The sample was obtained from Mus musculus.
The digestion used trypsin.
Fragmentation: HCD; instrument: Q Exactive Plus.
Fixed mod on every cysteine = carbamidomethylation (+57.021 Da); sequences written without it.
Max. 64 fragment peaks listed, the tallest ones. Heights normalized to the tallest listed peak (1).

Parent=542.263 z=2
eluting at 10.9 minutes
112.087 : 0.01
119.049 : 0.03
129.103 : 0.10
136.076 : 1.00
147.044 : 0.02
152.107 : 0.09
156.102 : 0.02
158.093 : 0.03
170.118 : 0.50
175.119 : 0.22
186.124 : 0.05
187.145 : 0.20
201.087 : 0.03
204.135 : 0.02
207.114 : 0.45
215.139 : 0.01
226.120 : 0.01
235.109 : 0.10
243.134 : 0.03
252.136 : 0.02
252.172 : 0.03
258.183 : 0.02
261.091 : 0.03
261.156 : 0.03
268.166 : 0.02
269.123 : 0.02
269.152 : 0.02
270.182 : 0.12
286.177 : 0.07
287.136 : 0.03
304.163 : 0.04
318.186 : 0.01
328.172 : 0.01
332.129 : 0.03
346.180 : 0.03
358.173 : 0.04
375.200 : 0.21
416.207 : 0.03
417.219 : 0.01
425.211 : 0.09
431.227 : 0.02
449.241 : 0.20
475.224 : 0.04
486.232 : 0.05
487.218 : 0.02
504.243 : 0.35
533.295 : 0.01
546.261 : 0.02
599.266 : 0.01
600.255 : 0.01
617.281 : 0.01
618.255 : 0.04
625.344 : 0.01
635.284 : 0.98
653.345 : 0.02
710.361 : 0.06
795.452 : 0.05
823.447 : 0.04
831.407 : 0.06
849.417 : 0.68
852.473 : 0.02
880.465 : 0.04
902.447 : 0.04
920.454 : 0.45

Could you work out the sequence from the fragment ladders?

Precursor record: m/z 542.263 | charge 2+ | neutral mass 1082.511 Da.

The y ions, taken from the C-terminus, build up from water plus a proton (19.018):
y1 175.119: +156.101 = R
y2 304.163: +129.044 = E
y3 375.200: +71.037 = A
y4 504.243: +129.043 = E
y5 635.284: +131.041 = M
y(n) 849.417: +214.133 = a gap (could be L/I + T, in either order)
y(n) 920.454: +71.037 = A
Gap between the last y ion and the whole peptide (MH+): 163.06 = Y

Series: b; read from: N-terminus; start: a proton (1.007):
b2 235.109: +234.102 = a gap (could be A + Y, or F + S, or H + P, in either order)
b(n) 449.241: +214.132 = a gap (could be L/I + T, in either order)

Reading, N- to C-terminus: YA{214.132}MEAER (unresolved stretches are given as masses).

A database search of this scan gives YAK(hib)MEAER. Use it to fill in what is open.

- K(hib): calculated 214.132, observed 214.132
The peptide's calculated mass is 1082.507 Da.

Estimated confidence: 90%
Ions assigned: 136.076 -> imm. Y | 635.284 -> y5 | 849.417 -> y6 | 920.454 -> y7 | 207.114 -> a2 | 504.243 -> y4 | 175.119 -> y1 | 375.200 -> y3 | 449.241 -> b3 | 235.109 -> b2 | 425.211 -> y6++ | 286.177 -> internal AK(hib) | 831.407 -> y6-H2O | 486.232 -> y4-H2O | 902.447 -> y7-H2O | 475.224 -> internal K(hib)ME | 304.163 -> y2 | 358.173 -> y3-NH3 | 618.255 -> y5-NH3 | 158.093 -> y1-NH3 | 287.136 -> y2-NH3 | 416.207 -> y6-H2O++ | 261.091 -> internal ME | 332.129 -> internal MEA | 346.180 -> internal K(hib)M | 201.087 -> internal EA | 487.218 -> y4-NH3 | 258.183 -> internal AK(hib)-CO | 431.227 -> b3-H2O | 546.261 -> internal AK(hib)ME | 112.087 -> imm. R-NH3 | 318.186 -> internal K(hib)M-CO | 417.219 -> internal AK(hib)M